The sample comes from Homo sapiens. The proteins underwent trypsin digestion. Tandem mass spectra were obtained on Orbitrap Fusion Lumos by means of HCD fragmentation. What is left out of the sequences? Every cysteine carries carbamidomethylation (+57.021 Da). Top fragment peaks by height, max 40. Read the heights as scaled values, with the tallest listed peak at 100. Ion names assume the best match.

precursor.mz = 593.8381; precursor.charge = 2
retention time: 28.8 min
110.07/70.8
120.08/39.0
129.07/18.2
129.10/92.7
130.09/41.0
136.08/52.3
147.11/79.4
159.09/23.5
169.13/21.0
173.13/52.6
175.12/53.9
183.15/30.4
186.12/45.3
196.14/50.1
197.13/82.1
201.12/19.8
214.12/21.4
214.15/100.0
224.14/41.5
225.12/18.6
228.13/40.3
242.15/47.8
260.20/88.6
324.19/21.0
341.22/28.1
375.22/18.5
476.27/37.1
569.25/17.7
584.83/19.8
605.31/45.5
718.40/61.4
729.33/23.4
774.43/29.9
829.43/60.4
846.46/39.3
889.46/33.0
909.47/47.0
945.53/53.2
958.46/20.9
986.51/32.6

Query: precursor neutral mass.
1185.662 Da = 2 × (m/z − 1.00728).

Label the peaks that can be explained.
ion	m/z
y1-18	129.10
y1-17	130.09
y1	147.11
a2	214.15
b2-18	224.14
b2-17	225.12
VQ internal	228.13
b2	242.15
y2	260.20
b3-17	324.19
b3	341.22
y3	375.22
y4	476.27
precursor-18^2+	584.83
y5	605.31
y6	718.40
y7-17	829.43
y7	846.46
b8-18	909.47
y8	945.53

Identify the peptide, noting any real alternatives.
QLVQLETDLK
Est. probability: 99%

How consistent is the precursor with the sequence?
From the calculated m/z, 593.8375, an error of +1.0 ppm follows.

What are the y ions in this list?
y1, y2, y3, y4, y5, y6, y7 and y8.